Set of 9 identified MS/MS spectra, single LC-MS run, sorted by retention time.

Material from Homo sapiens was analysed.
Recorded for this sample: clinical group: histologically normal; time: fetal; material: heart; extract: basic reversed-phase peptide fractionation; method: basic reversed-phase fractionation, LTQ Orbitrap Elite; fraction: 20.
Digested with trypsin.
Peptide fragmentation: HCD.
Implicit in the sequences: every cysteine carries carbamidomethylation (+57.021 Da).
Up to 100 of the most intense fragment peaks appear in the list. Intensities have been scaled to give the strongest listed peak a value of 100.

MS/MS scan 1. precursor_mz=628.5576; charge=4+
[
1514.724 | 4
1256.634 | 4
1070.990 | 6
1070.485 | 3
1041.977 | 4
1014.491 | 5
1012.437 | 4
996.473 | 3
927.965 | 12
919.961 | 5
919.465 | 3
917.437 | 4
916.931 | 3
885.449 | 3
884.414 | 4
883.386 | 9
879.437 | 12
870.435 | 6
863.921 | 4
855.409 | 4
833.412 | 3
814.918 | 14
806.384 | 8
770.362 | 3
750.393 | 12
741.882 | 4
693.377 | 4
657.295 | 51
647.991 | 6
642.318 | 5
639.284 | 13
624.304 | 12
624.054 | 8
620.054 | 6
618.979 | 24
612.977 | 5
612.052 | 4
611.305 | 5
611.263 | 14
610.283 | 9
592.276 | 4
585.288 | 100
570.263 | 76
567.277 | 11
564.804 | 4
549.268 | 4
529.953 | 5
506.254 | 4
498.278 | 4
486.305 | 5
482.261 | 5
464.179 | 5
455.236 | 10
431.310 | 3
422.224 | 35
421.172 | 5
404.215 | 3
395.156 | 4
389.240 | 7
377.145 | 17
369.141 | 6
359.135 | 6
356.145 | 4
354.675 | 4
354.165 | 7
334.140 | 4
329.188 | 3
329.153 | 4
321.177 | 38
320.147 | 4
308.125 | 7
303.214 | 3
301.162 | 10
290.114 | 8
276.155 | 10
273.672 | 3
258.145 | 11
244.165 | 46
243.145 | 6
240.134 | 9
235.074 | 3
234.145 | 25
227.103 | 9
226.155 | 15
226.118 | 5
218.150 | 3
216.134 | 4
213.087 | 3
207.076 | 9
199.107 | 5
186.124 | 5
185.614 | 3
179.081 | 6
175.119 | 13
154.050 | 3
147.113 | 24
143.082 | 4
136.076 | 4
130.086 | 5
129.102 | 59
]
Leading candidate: RGSPGDSPEENKERVEEEGGKPK
Confidence: very strong
Runners-up: none
Theoretical neutral mass: 2510.1997 Da
Explained intensity: 47%
From protein: Myosin light chain kinase 3 (MYLK3, Q32MK0)
Order taken from the database: R1-S3, P4-G5, K12-E13, V15-E16
Explained peaks: 147.113 y(1), 244.165 y(2), 486.305 y(5), 564.804 y(10) 2+, 693.377 y(12) 2+, 750.393 y(13) 2+, 814.918 y(14) 2+, 879.437 y(15) 2+, 927.965 y(16) 2+, 618.979 y(16) 3+, 647.991 y(17) 3+, 301.162 b(3), 455.236 b(5), 570.263 b(6), 657.295 b(7), 329.153 b(7) 2+, 883.386 b(9), 1012.437 b(10), 770.362 b(14) 2+, 884.414 b(16) 2+, 1041.977 b(19) 2+, 1070.485 b(20) 2+, 129.102 y(1)-H2O, 130.086 y(1)-NH3, 226.155 y(2)-H2O, 741.882 y(13)-NH3 2+, 870.435 y(15)-H2O 2+, 639.284 b(7)-H2O, 320.147 b(7)-H2O 2+, 624.054 precursor-H2O 4+, 624.304 precursor-NH3 4+, 243.145 GGK internal, 356.145 PEE internal, 1070.990 b(20) 2+ iso1

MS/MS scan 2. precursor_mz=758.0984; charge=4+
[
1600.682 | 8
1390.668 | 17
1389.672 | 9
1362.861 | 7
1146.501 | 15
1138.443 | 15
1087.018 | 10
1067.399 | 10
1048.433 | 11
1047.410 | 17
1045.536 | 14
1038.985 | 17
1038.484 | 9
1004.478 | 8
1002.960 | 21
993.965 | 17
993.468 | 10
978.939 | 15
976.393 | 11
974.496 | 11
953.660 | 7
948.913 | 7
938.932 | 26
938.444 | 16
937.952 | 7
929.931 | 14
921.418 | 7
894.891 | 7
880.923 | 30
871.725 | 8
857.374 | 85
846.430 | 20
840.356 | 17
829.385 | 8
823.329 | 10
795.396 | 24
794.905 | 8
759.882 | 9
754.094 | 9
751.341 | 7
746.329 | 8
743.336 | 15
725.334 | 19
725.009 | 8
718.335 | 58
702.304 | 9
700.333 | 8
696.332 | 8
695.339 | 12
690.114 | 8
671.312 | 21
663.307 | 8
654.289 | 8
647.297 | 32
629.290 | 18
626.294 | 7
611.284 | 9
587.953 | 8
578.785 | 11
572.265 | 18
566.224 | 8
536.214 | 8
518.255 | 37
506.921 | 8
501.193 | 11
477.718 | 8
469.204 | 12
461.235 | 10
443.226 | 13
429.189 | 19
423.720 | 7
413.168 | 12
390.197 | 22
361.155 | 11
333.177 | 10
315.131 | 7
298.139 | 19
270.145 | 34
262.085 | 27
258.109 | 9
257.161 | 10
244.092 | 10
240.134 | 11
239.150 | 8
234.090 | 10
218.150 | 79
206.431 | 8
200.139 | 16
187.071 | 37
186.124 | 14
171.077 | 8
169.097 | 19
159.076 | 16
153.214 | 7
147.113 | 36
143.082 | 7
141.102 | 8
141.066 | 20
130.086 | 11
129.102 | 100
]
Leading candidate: ADAGKEGNNPAEN[Deamidated]GDAKTDQAQKAEGAGDAK
Confidence: very strong
Runners-up: none
Theoretical neutral mass: 3028.3606 Da
Explained intensity: 66%
From protein: Non-histone chromosomal protein HMG-17 (HMGN2, P05204)
Order taken from the database: A1-D2, G14-D15, A16-K17, T18-Q20
Explained peaks: 147.113 y(1), 218.150 y(2), 333.177 y(3), 390.197 y(4), 461.235 y(5), 518.255 y(6), 647.297 y(7), 718.335 y(8), 846.430 y(9), 423.720 y(9) 2+, 974.496 y(10), 1045.536 y(11), 1389.672 y(14), 695.339 y(14) 2+, 794.905 y(16) 2+, 880.923 y(18) 2+, 938.444 y(19) 2+, 1002.960 y(20) 2+, 1038.484 y(21) 2+, 1087.018 y(22) 2+, 725.009 y(22) 3+, 187.071 b(2), 258.109 b(3), 315.131 b(4), 443.226 b(5), 572.265 b(6), 629.290 b(7), 743.336 b(8), 857.374 b(9), 429.189 b(9) 2+, 477.718 b(10) 2+, 129.102 y(1)-H2O, 130.086 y(1)-NH3, 200.139 y(2)-H2O, 700.333 y(8)-H2O, 578.785 y(12)-NH3 2+, 929.931 y(19)-NH3 2+, 993.965 y(20)-H2O 2+, 611.284 b(7)-H2O, 725.334 b(8)-H2O, 840.356 b(9)-NH3, 469.204 b(10)-NH3 2+, 159.076 a(2), 829.385 a(9), 141.102 PA-CO internal, 169.097 PA internal, 186.124 GK internal, 244.092 DQ internal, 257.161 QK internal, 298.139 PAE internal, 413.168 PAEN[Deamidated] internal, 1038.985 y(21) 2+ iso1

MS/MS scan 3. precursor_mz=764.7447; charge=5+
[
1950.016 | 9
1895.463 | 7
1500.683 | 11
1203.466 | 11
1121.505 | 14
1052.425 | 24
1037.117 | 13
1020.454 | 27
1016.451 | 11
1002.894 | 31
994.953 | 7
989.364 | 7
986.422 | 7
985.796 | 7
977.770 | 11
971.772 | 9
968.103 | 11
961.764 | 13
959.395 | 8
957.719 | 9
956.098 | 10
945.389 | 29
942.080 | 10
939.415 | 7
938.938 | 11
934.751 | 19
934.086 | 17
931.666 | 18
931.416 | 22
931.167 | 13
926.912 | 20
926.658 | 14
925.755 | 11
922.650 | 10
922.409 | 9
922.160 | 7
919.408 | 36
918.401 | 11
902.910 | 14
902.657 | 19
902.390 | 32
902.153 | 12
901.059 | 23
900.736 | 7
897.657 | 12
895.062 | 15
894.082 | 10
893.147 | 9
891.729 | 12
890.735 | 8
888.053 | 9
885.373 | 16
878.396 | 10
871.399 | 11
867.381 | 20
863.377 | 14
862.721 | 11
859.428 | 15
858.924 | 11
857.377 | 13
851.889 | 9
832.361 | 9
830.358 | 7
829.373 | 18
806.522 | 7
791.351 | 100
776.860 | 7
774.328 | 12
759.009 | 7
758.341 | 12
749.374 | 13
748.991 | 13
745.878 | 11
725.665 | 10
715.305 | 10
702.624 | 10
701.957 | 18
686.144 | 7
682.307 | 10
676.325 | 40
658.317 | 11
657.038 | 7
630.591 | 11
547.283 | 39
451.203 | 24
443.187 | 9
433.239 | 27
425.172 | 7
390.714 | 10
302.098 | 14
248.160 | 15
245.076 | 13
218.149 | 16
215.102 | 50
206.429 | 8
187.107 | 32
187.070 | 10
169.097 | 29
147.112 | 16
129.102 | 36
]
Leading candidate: VDGEDEEGKEDGREEGKEDPEKGALTTQDENGQTK
Confidence: strong
Runners-up: none
Theoretical neutral mass: 3818.6838 Da
Explained intensity: 42%
From protein: A-kinase anchor protein 8-like (AKAP8L, Q9ULX6)
Order taken from the database: V1-D2, G3-K9, E10-D11, G12-D19, P20-E21, K22-L25, G32-Q33
Explained peaks: 147.112 y(1), 248.160 y(2), 433.239 y(4), 547.283 y(5), 676.325 y(6), 791.351 y(7), 919.408 y(8), 1020.454 y(9), 1121.505 y(10), 745.878 y(14) 2+, 858.924 y(16) 2+, 215.102 b(2), 959.395 b(9), 1203.466 b(11), 1052.425 b(19) 2+, 701.957 b(19) 3+, 934.086 b(26) 3+, 129.102 y(1)-H2O, 658.317 y(6)-H2O, 774.328 y(7)-NH3, 902.390 y(8)-NH3, 451.203 y(8)-H2O 2+, 187.107 a(2), 302.098 DGE internal, 859.428 y(16) 2+ iso1

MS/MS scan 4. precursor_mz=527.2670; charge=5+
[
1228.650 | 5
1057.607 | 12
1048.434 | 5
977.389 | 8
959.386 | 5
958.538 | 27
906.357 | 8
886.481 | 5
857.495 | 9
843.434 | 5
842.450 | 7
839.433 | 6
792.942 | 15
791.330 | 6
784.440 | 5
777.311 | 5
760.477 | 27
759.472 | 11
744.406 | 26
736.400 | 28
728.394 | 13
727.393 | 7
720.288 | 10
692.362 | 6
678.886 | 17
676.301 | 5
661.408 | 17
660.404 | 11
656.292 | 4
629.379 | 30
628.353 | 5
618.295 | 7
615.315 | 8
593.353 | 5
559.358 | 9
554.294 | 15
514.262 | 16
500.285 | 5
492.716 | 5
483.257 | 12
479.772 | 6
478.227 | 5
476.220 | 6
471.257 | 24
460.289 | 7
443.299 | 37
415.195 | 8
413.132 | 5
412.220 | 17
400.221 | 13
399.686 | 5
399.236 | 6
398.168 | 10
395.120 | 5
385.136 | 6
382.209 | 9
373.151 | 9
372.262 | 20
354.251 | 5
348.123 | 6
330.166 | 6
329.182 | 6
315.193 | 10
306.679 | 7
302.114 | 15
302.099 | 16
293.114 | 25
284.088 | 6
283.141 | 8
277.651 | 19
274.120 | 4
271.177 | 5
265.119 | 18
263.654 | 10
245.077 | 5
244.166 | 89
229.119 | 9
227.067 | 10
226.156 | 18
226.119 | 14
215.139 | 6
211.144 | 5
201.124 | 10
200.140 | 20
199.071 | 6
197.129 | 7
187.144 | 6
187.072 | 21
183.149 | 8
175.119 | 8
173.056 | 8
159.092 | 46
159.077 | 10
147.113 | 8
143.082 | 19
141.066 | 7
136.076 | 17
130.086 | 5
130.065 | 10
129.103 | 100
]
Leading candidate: AAKEAM[Oxidation]EDGEIDGNKVTLDWAKPK
Confidence: very strong
Runners-up: none
Theoretical neutral mass: 2631.2850 Da
Explained intensity: 55%
From protein: Nucleolin (NCL, P19338)
Order taken from the database: E7-E10, G13-N14
Explained peaks: 147.113 y(1), 244.166 y(2), 372.262 y(3), 443.299 y(4), 629.379 y(5), 315.193 y(5) 2+, 744.406 y(6), 857.495 y(7), 958.538 y(8), 479.772 y(8) 2+, 1057.607 y(9), 593.353 y(10) 2+, 678.886 y(12) 2+, 736.400 y(13) 2+, 792.942 y(14) 2+, 143.082 b(2), 271.177 b(3), 400.221 b(4), 471.257 b(5), 618.295 b(6), 1048.434 b(10), 129.103 y(1)-H2O, 130.086 y(1)-NH3, 226.156 y(2)-H2O, 354.251 y(3)-H2O, 306.679 y(5)-NH3 2+, 727.393 y(13)-H2O 2+, 382.209 b(4)-H2O, 554.294 b(6)-CH4SO, 284.088 EDG-H2O internal, 302.099 EDG internal, 329.182 AKE internal, 330.166 TLD internal, 348.123 EAM[Oxidation] internal, 373.151 DWA internal, 399.236 GNKV internal, 415.195 LDW internal, 476.220 KEAM[Oxidation] internal, 159.092 W immonium

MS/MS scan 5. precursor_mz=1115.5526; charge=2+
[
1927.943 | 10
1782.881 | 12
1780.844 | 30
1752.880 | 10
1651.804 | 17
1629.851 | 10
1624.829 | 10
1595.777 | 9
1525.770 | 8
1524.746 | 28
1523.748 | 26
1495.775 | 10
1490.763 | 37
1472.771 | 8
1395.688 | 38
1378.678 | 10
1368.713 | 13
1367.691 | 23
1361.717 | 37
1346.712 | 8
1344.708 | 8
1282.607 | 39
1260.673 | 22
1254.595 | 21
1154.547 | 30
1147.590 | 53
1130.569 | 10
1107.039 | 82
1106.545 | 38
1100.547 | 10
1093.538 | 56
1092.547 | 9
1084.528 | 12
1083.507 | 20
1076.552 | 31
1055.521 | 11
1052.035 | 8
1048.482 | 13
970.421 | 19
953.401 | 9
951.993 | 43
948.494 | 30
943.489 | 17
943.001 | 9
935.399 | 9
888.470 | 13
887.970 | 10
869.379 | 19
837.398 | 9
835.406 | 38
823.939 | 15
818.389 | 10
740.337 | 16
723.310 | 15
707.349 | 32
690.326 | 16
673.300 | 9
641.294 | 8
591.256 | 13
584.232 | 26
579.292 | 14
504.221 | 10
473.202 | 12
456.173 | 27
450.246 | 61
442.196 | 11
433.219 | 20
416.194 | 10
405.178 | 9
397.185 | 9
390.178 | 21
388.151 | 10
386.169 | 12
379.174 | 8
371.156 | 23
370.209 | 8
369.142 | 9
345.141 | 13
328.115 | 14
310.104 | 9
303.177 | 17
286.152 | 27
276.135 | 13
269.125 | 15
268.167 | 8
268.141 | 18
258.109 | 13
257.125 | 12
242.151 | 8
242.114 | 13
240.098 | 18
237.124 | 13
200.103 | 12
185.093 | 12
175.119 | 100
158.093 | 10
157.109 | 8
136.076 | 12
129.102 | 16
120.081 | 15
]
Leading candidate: [Gln->pyro-Glu]-QSEQQRETLAQLQQEFQR
Confidence: very strong
Runners-up: none
Theoretical neutral mass: 2229.0774 Da
Explained intensity: 72%
From protein: Prefoldin subunit 6 (PFDN6, O15212)
Order taken from the database: Q1-E3
Explained peaks: 175.119 y(1), 303.177 y(2), 450.246 y(3), 579.292 y(4), 707.349 y(5), 835.406 y(6), 948.494 y(7), 1076.552 y(8), 1147.590 y(9), 1260.673 y(10), 1361.717 y(11), 1490.763 y(12), 823.939 y(13) 2+, 887.970 y(14) 2+, 951.993 y(15) 2+, 328.115 b(3), 456.173 b(4), 584.232 b(5), 740.337 b(6), 869.379 b(7), 970.421 b(8), 1083.507 b(9), 1154.547 b(10), 1282.607 b(11), 1395.688 b(12), 1523.748 b(13), 1651.804 b(14), 1780.844 b(15), 157.109 y(1)-H2O, 158.093 y(1)-NH3, 286.152 y(2)-NH3, 433.219 y(3)-NH3, 690.326 y(5)-NH3, 818.389 y(6)-NH3, 1130.569 y(9)-NH3, 1629.851 y(13)-NH3, 943.489 y(15)-NH3 2+, 310.104 b(3)-H2O, 723.310 b(6)-NH3, 953.401 b(8)-NH3, 1055.521 a(9), 1367.691 a(12), 1106.545 precursor-H2O 2+, 1107.039 precursor-NH3 2+, 200.103 AQ internal, 240.098 EQ-H2O internal, 242.151 QL internal, 257.125 QQ internal, 258.109 EQ internal, 276.135 FQ internal, 345.141 SEQ internal, 370.209 QLQ internal, 386.169 EQQ internal, 405.178 QEF internal, 473.202 SEQQ internal, 120.081 F immonium, 888.470 y(14) 2+ iso1, 1524.746 b(13) iso1

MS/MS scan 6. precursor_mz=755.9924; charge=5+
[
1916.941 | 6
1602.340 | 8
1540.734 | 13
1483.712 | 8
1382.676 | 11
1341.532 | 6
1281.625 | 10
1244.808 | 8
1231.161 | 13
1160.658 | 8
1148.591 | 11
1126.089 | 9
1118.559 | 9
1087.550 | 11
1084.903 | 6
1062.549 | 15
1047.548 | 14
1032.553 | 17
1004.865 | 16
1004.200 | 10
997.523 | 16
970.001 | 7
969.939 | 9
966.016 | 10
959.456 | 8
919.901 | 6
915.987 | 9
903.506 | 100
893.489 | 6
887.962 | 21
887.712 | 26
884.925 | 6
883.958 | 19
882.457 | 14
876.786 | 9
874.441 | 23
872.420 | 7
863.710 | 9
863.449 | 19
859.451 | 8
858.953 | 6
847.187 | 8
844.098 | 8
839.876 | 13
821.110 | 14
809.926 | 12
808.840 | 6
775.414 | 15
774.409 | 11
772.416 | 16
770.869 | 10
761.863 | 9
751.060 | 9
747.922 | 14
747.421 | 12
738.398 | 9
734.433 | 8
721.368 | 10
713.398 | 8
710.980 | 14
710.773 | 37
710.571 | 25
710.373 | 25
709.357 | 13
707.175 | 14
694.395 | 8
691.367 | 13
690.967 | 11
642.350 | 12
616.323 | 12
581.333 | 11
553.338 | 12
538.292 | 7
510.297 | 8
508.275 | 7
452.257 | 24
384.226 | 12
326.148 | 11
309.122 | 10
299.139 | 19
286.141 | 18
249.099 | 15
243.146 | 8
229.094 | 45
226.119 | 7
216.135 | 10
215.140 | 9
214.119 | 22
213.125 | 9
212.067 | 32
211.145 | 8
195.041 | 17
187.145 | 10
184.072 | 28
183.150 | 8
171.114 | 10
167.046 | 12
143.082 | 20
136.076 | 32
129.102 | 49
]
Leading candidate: NNPPTLEGNYSKPLKEFVEACLNKEPSFRPTAK
Confidence: very strong
Runners-up: none
Theoretical neutral mass: 3774.9039 Da
Explained intensity: 43%
From protein: Serine/threonine-protein kinase 24 (STK24, Q9Y6E0)
Order taken from the database: L6-E7, G8-K12, P13-L14, K15-E16, L22-N23, P26-K33
Explained peaks: 903.506 y(8), 452.257 y(8) 2+, 1032.553 y(9), 1160.658 y(10), 694.395 y(12) 2+, 774.409 y(13) 2+, 809.926 y(14) 2+, 874.441 y(15) 2+, 616.323 y(16) 3+, 997.523 y(17) 2+, 1126.089 y(19) 2+, 751.060 y(19) 3+, 1231.161 y(21) 2+, 821.110 y(21) 3+, 1004.200 y(26) 3+, 1084.903 y(28) 3+, 1118.559 y(29) 3+, 690.967 y(30) 5+, 710.373 y(31) 5+, 229.094 b(2), 326.148 b(3), 129.102 y(1)-H2O, 508.275 y(9)-NH3 2+, 212.067 b(2)-NH3, 309.122 b(3)-NH3, 538.292 PPTLE internal, 136.076 Y immonium, 710.571 y(31) 5+ iso1, 710.773 y(31) 5+ iso2, 710.980 y(31) 5+ iso3

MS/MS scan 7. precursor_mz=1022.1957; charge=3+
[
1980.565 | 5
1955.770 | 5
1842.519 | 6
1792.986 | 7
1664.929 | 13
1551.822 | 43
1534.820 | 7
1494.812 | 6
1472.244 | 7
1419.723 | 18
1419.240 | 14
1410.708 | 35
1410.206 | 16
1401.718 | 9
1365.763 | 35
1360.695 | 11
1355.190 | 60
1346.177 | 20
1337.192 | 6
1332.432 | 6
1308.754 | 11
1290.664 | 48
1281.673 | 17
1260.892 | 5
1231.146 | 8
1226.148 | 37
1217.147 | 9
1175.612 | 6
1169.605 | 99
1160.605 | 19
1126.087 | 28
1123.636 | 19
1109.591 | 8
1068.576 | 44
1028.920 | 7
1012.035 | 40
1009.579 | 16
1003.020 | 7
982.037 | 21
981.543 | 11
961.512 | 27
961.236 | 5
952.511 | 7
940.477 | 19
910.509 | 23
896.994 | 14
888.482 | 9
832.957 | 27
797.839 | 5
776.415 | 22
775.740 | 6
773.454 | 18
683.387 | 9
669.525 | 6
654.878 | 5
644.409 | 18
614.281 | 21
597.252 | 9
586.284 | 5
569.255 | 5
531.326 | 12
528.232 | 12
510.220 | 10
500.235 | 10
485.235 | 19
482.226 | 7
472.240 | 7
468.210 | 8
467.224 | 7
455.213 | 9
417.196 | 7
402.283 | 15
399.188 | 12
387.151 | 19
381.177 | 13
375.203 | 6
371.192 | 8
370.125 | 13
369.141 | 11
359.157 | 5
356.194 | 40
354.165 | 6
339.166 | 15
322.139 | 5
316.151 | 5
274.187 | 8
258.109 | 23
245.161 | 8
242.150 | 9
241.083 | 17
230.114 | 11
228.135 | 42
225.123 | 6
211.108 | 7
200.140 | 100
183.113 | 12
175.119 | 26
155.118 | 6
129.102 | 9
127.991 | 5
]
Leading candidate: NLQEEISDLTEQLGEGGKNVHELEKVR
Confidence: very strong
Runners-up: none
Theoretical neutral mass: 3063.5473 Da
Explained intensity: 79%
From protein: Myosin-6 (MYH6, P13533)
Order taken from the database: N1-L2, G17-K18
Explained peaks: 175.119 y(1), 274.187 y(2), 402.283 y(3), 531.326 y(4), 644.409 y(5), 773.454 y(6), 910.509 y(7), 1009.579 y(8), 1123.636 y(9), 1308.754 y(11), 654.878 y(11) 2+, 1365.763 y(12), 683.387 y(12) 2+, 1494.812 y(13), 1551.822 y(14), 776.415 y(14) 2+, 1664.929 y(15), 832.957 y(15) 2+, 1792.986 y(16), 896.994 y(16) 2+, 961.512 y(17) 2+, 1012.035 y(18) 2+, 1068.576 y(19) 2+, 1126.087 y(20) 2+, 1169.605 y(21) 2+, 1226.148 y(22) 2+, 1290.664 y(23) 2+, 1355.190 y(24) 2+, 1419.240 y(25) 2+, 228.135 b(2), 356.194 b(3), 485.235 b(4), 614.281 b(5), 1534.820 y(14)-NH3, 888.482 y(16)-NH3 2+, 952.511 y(17)-H2O 2+, 1003.020 y(18)-H2O 2+, 1160.605 y(21)-H2O 2+, 1217.147 y(22)-H2O 2+, 1281.673 y(23)-H2O 2+, 1346.177 y(24)-H2O 2+, 1410.206 y(25)-H2O 2+, 1410.708 y(25)-NH3 2+, 211.108 b(2)-NH3, 339.166 b(3)-NH3, 467.224 b(4)-H2O, 468.210 b(4)-NH3, 597.252 b(5)-NH3, 200.140 a(2), 586.284 a(5), 230.114 QE-CO internal, 242.150 LQ internal, 258.109 QE internal, 316.151 ISD internal, 359.157 TEQ internal, 369.141 QEE-H2O internal, 371.192 LQE internal, 387.151 QEE internal, 417.196 SDLT internal, 472.240 LTEQ internal, 500.235 LQEE internal

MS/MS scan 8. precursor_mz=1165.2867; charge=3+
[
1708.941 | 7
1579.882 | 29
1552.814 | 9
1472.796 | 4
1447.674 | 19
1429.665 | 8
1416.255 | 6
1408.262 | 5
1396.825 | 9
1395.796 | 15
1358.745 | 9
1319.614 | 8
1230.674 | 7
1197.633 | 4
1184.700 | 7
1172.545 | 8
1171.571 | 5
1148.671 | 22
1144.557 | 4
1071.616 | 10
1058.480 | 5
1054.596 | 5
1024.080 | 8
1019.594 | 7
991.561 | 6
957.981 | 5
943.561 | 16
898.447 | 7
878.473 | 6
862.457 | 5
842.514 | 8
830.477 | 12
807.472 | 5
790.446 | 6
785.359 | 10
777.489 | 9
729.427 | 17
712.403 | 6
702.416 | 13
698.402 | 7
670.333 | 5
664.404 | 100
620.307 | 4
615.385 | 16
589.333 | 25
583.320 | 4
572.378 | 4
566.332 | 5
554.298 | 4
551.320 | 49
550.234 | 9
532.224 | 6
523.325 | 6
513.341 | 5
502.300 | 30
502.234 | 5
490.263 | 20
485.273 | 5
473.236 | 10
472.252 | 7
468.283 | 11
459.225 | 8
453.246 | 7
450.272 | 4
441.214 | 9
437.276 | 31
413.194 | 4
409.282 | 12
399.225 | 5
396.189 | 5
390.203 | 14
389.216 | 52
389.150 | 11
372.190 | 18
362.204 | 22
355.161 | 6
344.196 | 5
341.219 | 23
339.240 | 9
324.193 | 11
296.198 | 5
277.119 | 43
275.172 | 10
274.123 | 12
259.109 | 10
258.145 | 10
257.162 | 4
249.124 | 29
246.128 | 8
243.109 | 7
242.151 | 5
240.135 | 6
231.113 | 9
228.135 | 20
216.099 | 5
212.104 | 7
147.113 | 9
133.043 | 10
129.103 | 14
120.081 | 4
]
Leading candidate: EFLCIN[Deamidated]GSIHFQPLKEPSPNLQLQIVQSQK
Confidence: very strong
Runners-up: none
Theoretical neutral mass: 3492.8075 Da
Explained intensity: 49%
From protein: Titin (TTN, Q8WZ42)
Order taken from the database: E1-F2, G7-H10, P13-K15, P17-S18, P19-N20
Explained peaks: 147.113 y(1), 275.172 y(2), 362.204 y(3), 490.263 y(4), 589.333 y(5), 702.416 y(6), 830.477 y(7), 943.561 y(8), 1071.616 y(9), 1184.700 y(10), 1395.796 y(12), 698.402 y(12) 2+, 1579.882 y(14), 790.446 y(14) 2+, 1708.941 y(15), 1024.080 y(18) 2+, 1358.745 y(24) 2+, 1416.255 y(25) 2+, 1472.796 y(26) 2+, 1552.814 y(27) 2+, 277.119 b(2), 390.203 b(3), 550.234 b(4), 1172.545 b(10), 1319.614 b(11), 1447.674 b(12), 957.981 b(16) 2+, 129.103 y(1)-H2O, 257.162 y(2)-H2O, 258.145 y(2)-NH3, 344.196 y(3)-H2O, 472.252 y(4)-H2O, 473.236 y(4)-NH3, 1054.596 y(9)-NH3, 259.109 b(2)-H2O, 372.190 b(3)-H2O, 532.224 b(4)-H2O, 1429.665 b(12)-H2O, 249.124 a(2), 339.240 PLK internal, 341.219 QIV internal, 389.150 CIN[Deamidated] internal, 396.189 PSPN internal, 413.194 HFQ internal, 453.246 PNLQ internal, 468.283 PLKE internal, 502.234 LCIN[Deamidated] internal, 566.332 PNLQL internal, 120.081 F immonium, 133.043 C(cam) immonium

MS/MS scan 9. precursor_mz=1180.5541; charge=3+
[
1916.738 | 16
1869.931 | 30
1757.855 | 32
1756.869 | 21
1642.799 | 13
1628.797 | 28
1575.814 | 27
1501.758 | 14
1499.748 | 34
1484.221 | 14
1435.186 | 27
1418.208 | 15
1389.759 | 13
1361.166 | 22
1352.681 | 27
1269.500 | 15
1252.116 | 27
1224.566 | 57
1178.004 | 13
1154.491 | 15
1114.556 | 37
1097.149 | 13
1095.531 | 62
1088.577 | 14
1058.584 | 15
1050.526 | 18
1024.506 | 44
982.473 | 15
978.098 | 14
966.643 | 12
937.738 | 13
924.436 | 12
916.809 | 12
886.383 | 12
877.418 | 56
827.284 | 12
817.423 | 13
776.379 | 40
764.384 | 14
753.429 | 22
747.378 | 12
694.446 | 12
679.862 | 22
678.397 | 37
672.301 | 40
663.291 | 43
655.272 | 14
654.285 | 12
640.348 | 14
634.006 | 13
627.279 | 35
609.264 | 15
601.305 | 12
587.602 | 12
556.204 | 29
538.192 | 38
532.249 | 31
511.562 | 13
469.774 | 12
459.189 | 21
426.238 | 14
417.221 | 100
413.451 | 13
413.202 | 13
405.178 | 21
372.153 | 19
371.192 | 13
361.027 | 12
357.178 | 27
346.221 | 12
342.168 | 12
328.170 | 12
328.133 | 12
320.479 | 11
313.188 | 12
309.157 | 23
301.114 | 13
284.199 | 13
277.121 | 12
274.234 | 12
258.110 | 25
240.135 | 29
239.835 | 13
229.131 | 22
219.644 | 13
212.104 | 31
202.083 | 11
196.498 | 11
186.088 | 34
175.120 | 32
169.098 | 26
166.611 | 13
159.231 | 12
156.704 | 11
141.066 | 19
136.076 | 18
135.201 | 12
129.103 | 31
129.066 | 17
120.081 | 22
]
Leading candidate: AGGAN[Deamidated]SNVFSMFEQTQIQEFKEAFTIMDQNR
Confidence: very strong
Runners-up: none
Theoretical neutral mass: 3538.6133 Da
Explained intensity: 46%
From protein: Myosin regulatory light chain 2, ventricular/cardiac muscle isoform (MYL2, P10916)
Order taken from the database: A1-G2, A4-N5, S10-M11, F12-Q16, Q29-N30
Explained peaks: 175.120 y(1), 417.221 y(3), 532.249 y(4), 663.291 y(5), 776.379 y(6), 877.418 y(7), 1024.506 y(8), 1095.531 y(9), 1224.566 y(10), 1352.681 y(11), 1499.748 y(12), 1628.797 y(13), 1756.869 y(14), 1869.931 y(15), 1252.116 y(20) 2+, 1361.166 y(22) 2+, 1484.221 y(24) 2+, 129.066 b(2), 186.088 b(3), 372.153 b(5), 459.189 b(6), 672.301 b(8), 258.110 y(4)-NH3 2+, 556.204 b(7)-NH3, 654.285 b(8)-H2O, 655.272 b(8)-NH3, 202.083 SN internal, 277.121 FE internal, 301.114 GGAN[Deamidated] internal, 371.192 IQE internal, 405.178 FEQ internal, 120.081 F immonium